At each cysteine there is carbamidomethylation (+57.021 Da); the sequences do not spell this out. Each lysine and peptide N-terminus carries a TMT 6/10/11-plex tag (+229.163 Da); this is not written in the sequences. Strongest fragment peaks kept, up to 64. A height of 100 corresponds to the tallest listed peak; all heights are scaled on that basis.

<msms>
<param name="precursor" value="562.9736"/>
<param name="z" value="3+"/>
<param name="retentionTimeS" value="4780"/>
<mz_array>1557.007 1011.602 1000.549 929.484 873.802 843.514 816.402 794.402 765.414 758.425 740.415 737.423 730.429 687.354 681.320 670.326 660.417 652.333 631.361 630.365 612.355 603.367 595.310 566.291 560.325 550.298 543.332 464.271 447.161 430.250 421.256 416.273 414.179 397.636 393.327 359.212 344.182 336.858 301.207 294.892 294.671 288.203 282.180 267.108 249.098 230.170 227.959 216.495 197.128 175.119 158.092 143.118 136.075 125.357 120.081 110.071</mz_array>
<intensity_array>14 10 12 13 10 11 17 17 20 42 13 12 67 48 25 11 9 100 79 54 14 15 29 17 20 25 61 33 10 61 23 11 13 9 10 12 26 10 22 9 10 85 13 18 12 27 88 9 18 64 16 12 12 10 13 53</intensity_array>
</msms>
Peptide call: EALSQLEHEFVR (prob. 0.99)
Modified residues: only the fixed ones
Calculated monoisotopic mass: 1685.8940 Da
Mass error: +3.0 ppm
Matched intensity: 47%
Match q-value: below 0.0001
Organism: Drosophila melanogaster
Peaks accounted for: 175.119 y1 | 421.256 y3 | 550.298 y4 | 687.354 y5 | 344.182 y5++ | 816.402 y6 | 929.484 y7 | 359.212 b1 | 430.250 b2 | 543.332 b3 | 630.365 b4 | 758.425 b5 | 1000.549 b7 | 158.092 y1-NH3 | 670.326 y5-NH3 | 612.355 b4-H2O | 740.415 b5-H2O | 730.429 a5 | 414.179 internal HEF | 110.071 imm. H | 120.081 imm. F | 230.170 cleaved tag

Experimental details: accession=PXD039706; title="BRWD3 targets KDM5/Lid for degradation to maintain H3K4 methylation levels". The sample was sourced from Drosophila melanogaster. Experimental condition: material: embryos; time: 18-24 h after egg laying; extract: anti-HA immunoprecipitation; mixed conditions: BRWD3-HA IP and Oregon-R control IP, 3 replicates each. Protein cleavage by trypsin. How were the spectra acquired? On Orbitrap Fusion, using HCD.